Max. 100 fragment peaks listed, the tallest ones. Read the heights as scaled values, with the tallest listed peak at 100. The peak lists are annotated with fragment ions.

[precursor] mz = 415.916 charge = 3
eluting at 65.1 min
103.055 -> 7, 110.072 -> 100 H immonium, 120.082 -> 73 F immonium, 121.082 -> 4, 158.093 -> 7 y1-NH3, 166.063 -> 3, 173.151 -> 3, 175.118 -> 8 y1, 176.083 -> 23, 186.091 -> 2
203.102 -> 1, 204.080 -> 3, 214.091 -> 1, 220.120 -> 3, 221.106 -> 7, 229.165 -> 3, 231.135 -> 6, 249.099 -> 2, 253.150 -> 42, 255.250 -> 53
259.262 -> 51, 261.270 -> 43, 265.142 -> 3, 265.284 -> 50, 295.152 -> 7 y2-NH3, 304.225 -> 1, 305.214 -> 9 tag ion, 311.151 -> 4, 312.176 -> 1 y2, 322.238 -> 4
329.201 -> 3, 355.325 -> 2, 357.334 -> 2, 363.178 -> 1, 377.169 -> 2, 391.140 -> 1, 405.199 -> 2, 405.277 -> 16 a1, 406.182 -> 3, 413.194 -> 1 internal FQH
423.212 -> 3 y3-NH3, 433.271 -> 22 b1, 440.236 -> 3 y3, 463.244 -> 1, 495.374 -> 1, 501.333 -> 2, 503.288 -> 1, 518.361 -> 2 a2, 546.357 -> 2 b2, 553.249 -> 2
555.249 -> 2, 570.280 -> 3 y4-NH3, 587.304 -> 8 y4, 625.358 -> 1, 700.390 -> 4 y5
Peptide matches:
1. (+304.21)-QILFQHR (prob. 0.99)
Calculated monoisotopic mass: 1244.7314 Da
Matched intensity: 44%
Bonds covered: 6 of 6
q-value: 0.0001
Protein match: E3 UFM1-protein ligase 1 (Ufl1, A0A8C2LM00)
Location: 662-668
Measured neutral mass: 1244.726 Da

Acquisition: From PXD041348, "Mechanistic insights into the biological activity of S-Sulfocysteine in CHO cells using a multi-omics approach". The material is from Cricetulus griseus. Conditions of this sample: run type: fraction series; strain: CHO-K1 GS; material: cells; extract: tryptic peptides, high pH reversed-phase fraction; fraction: fraction 4. Digestion enzyme: trypsin. The measurements were made on timsTOF Pro.